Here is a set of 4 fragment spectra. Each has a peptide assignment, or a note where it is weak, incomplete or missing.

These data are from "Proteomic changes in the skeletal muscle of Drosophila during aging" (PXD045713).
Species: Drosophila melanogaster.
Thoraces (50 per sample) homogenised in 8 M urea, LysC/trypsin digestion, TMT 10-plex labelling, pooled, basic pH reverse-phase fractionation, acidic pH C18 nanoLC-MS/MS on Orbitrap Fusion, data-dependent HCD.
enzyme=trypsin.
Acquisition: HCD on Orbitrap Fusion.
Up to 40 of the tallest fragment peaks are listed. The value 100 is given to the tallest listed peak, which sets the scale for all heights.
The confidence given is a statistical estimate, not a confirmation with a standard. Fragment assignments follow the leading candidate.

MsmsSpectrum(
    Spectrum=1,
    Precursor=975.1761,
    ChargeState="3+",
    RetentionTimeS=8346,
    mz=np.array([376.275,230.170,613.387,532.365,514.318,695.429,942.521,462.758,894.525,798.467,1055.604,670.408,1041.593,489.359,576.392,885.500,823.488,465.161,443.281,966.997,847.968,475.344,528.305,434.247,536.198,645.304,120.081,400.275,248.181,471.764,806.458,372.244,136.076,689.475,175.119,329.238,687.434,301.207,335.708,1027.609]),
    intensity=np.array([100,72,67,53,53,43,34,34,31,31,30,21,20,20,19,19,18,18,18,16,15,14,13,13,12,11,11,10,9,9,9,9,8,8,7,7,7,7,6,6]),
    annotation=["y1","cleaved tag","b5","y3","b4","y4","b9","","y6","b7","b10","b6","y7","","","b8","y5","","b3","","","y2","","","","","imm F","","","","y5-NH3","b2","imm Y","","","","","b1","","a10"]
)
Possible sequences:
1. (tmt)-AAAAVGQSGLMSLYDAM(ox)FAQYGVK(tmt) (low, 50%)
2. (tmt)-AAAAVGQSGLM(ox)SLYDAMFAQYGVK(tmt) (low, 45%)
Measured neutral mass: 2922.506 Da

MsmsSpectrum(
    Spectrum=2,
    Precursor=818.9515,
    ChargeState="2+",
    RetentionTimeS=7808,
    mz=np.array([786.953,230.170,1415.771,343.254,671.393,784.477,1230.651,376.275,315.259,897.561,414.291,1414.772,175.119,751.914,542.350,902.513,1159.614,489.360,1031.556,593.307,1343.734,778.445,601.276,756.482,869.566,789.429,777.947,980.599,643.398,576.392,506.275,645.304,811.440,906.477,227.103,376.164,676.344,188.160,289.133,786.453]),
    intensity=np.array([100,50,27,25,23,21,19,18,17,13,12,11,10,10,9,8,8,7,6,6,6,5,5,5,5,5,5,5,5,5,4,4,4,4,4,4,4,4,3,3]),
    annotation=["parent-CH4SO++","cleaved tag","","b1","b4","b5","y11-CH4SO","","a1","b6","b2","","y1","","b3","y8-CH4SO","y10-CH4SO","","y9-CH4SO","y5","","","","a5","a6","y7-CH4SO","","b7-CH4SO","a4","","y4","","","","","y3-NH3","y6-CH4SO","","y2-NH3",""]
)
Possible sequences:
1. (tmt)-LAQELLM(ox)SLSMR (high, 99%)
Measured neutral mass: 1635.888 Da

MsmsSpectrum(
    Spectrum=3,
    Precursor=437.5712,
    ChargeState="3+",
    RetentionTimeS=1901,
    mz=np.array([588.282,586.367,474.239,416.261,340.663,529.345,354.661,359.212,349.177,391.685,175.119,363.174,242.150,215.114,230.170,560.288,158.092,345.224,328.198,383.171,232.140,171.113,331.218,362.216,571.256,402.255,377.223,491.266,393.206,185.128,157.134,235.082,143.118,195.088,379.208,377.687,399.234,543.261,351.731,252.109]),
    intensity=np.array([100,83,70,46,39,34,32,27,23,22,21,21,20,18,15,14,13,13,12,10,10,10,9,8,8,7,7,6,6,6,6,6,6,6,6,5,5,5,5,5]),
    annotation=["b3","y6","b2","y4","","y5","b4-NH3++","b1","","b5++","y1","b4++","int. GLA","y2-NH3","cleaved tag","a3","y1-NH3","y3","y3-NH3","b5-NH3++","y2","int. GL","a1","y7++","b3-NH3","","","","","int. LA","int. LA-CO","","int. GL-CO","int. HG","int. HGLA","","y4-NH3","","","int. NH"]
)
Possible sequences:
1. (tmt)-EDNHGLALGR (high, 99%)
Measured neutral mass: 1309.692 Da

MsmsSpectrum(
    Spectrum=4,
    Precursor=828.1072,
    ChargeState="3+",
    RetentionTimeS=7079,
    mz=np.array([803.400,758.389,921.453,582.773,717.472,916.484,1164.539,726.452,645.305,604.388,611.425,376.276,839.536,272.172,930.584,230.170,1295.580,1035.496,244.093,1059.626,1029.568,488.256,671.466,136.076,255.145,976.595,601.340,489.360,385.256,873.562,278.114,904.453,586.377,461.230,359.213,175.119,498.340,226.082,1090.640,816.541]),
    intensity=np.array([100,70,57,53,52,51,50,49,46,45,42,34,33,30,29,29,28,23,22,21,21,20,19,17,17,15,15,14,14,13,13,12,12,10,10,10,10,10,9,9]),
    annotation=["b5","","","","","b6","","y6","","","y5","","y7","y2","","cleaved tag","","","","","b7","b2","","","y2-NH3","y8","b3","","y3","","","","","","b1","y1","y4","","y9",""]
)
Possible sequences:
1. (tmt)-EEISDLLSM(ox)ENHIDLIIPR (high, 99%)
Measured neutral mass: 2481.300 Da